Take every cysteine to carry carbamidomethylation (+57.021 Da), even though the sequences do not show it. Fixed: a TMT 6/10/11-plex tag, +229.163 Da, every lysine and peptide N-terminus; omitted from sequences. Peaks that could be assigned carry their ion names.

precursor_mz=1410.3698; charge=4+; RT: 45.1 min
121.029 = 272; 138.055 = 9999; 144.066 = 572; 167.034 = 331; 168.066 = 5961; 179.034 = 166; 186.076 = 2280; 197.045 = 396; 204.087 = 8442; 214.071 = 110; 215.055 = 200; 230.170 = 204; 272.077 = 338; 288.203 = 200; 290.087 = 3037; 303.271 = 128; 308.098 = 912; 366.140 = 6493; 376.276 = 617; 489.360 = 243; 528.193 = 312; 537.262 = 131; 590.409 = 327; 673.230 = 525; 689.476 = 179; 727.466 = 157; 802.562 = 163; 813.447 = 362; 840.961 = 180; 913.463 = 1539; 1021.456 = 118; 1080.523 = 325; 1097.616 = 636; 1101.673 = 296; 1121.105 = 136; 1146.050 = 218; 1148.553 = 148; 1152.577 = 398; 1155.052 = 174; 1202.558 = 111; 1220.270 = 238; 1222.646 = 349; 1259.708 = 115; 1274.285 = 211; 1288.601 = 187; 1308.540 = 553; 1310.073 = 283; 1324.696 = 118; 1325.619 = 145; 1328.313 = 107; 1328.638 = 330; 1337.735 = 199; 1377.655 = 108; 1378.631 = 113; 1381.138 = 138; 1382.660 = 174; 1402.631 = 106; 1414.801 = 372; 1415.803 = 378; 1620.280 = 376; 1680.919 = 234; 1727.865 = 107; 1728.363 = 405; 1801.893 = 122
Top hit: no peptide assigned
Measured neutral mass: 5637.450 Da

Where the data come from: The sample was prepared from Mus musculus. Experimental condition: strain: NOD; fraction: HiRIEF fraction 01. Enzyme: trypsin. Setup: Q Exactive HF, HCD.